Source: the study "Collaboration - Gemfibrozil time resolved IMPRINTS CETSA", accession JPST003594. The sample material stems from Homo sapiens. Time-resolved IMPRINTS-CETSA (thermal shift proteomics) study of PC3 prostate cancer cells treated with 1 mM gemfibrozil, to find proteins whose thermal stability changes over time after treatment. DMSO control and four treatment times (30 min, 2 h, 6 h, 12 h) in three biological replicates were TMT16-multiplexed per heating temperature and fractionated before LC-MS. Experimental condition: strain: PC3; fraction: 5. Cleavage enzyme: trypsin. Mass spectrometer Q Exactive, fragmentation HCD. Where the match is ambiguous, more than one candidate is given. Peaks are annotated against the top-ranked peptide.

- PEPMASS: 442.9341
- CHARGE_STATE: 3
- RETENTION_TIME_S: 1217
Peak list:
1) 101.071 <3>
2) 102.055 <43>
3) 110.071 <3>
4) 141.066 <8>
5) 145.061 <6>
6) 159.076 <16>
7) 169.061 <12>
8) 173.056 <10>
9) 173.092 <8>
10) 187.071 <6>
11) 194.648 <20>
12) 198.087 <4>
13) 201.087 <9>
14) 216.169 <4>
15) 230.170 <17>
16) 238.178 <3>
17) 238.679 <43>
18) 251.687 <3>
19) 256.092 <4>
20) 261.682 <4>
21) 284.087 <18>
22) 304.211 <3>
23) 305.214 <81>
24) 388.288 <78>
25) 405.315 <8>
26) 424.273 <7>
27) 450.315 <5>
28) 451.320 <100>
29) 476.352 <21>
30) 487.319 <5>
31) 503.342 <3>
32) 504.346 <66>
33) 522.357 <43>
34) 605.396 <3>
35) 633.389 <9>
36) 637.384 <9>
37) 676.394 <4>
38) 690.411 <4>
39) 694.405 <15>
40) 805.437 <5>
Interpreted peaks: y1 at 451.320 | y2 at 522.357 | y2++ at 261.682 | y3 at 637.384 | y4 at 694.405 | b2 at 504.346 | b3 at 633.389 | b4 at 690.411 | b5 at 805.437 | y4-H2O at 676.394 | b2-NH3 at 487.319 | a1 at 405.315 | a2 at 476.352 | a3 at 605.396 | internal-GD-CO at 145.061 | internal-EG-CO at 159.076 | internal-EG-H2O at 169.061 | internal-GD at 173.056 | internal-AE-CO at 173.092 | internal-EG at 187.071 | internal-AE at 201.087 | immonium E at 102.055 | whole tag at 305.214
Best candidate: K[TMTpro]AEGDAK[TMTpro], favoured; or [TMTpro]-KAEGDAK[TMTpro], outside chance
Localization is not certain.
Measured neutral mass: 1325.780 Da